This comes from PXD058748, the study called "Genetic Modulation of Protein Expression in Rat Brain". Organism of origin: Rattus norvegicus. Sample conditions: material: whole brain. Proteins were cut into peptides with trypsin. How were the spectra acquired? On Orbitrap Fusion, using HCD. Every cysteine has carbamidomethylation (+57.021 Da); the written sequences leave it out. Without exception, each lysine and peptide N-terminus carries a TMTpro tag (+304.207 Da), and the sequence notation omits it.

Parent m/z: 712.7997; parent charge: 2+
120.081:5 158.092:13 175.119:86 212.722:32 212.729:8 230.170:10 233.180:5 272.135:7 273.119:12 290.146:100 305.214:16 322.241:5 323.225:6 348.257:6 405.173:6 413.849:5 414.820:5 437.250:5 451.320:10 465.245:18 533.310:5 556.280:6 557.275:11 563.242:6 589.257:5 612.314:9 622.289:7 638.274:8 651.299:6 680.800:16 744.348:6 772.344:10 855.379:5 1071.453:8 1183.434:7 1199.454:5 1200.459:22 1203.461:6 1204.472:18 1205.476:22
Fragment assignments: y(1) +R at 175.119, y(2) +D at 290.146, y(3) +D at 405.173, b(1) +C at 465.245, b(2) +F at 612.314, b(3) +C at 772.344, y(1)-NH3 at 158.092, y(2)-H2O at 272.135, y(2)-NH3 at 273.119, y(5)-CH4SO at 589.257, b(4)-CH4SO at 855.379, b(6)-CH4SO at 1071.453, a(1) at 437.250, a(3) at 744.348, parent-CH4SO++ at 680.800, F immonium at 120.081, cleaved tag at 305.214
Putative peptide: CFCM[+15.9949]TDDR [0.99]
Modified residues: oxidation on M4
Precursor error: -0.5 ppm
Cleavages seen: 6 of 7
Neutral mass: 1423.585 Da
Residues the ladder does not order: M4-T5